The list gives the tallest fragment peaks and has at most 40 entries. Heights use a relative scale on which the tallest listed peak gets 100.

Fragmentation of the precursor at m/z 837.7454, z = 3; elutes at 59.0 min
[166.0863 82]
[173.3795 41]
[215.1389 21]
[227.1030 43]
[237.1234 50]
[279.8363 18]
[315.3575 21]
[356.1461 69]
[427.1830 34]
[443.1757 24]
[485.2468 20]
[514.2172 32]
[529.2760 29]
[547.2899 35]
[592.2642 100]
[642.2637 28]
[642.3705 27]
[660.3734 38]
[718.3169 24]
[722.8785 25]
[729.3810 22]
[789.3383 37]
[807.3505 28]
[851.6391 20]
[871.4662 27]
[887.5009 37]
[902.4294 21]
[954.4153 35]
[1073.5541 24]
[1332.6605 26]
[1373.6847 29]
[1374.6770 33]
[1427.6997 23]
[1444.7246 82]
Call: TLNAFLGGLWQDGALFGASPEEAF, 90%
Chemical formula: C117H167N27O35
Precursor mass error: +1.0 ppm
Backbone bonds with an ion: 11 of 23
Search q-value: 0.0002
Peptide ends: one end was not made by the enzyme
Order not fixed by the main ion series: T1-L2, N3-F5, G7-L9, W10-G13, G17-S19, P20-E22
Peak annotations: y1 = 166.0863, y2 = 237.1234, y5 = 592.2642, y8 = 807.3505, y9 = 954.4153, b2 = 215.1389, b5 = 547.2899, b6 = 660.3734, b9 = 887.5009, b13 = 1373.6847, b14 = 1444.7246, y8-H2O = 789.3383, b5-H2O = 529.2760, b6-H2O = 642.3705, b14-NH3 = 1427.6997, int(PE) = 227.1030, int(PEE) = 356.1461, int(PEEA) = 427.1830, int(SPEE) = 443.1757, b13 isotope = 1374.6770

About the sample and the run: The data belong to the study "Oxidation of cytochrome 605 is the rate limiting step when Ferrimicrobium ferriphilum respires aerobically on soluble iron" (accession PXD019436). This one is from Ferrimicrobium acidiphilum DSM 19497. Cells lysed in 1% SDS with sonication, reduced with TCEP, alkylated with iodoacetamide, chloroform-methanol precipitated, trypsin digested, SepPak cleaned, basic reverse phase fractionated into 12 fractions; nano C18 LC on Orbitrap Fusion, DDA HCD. Recorded for this sample: strain: DSM 19497; material: cells. Protease used: trypsin. Instrument = Orbitrap Fusion; fragmentation = HCD.